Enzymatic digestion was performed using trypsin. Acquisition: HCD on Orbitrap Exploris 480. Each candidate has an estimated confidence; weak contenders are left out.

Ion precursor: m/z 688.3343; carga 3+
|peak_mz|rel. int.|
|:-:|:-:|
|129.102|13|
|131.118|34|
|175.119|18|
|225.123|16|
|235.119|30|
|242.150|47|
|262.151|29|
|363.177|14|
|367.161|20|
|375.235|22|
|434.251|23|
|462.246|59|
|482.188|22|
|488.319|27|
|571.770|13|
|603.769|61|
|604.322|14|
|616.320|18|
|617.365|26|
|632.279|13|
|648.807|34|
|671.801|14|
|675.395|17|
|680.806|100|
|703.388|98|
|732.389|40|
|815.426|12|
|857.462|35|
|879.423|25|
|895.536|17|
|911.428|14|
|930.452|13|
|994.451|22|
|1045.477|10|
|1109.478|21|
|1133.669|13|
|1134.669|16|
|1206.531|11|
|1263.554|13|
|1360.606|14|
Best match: IQPHAGVPGPDDM[Oxidation]DELLSR (99%)
Modified residues: oxidation on M13; Elemental formula: C87H139N25O31S; Calculated monoisotopic mass: 2061.9790 Da; Precursor mass error: +1.0 ppm; Bonds covered: 14 of 18; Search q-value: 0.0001
Ions assigned: y(12)²⁺ 680.81; b(7) 703.39; y(10)²⁺ 603.77; int PHAGV 462.25; b(2) 242.15; y(6) 732.39; b(9) 857.46; y(12)-CH4SO²⁺ 648.81; int PH 235.12; y(2) 262.15; y(4) 488.32; y(5) 617.37; y(7) 879.42; y(3) 375.24; y(8) 994.45; int PGPDD 482.19; y(9) 1109.48; int PGPD 367.16; y(1) 175.12; a(7) 675.40; b(2)-NH3 225.12; y(12)-H2O²⁺ 671.80; y(17)²⁺ 911.43; y(12) 1360.61; b(6) 604.32; int QPH 363.18; y(11) 1263.55; y(10)-CH4SO²⁺ 571.77; y(11)²⁺ 632.28; y(8)-CH4SO 930.45; y(7)-CH4SO 815.43; y(10) 1206.53; y(9)-CH4SO 1045.48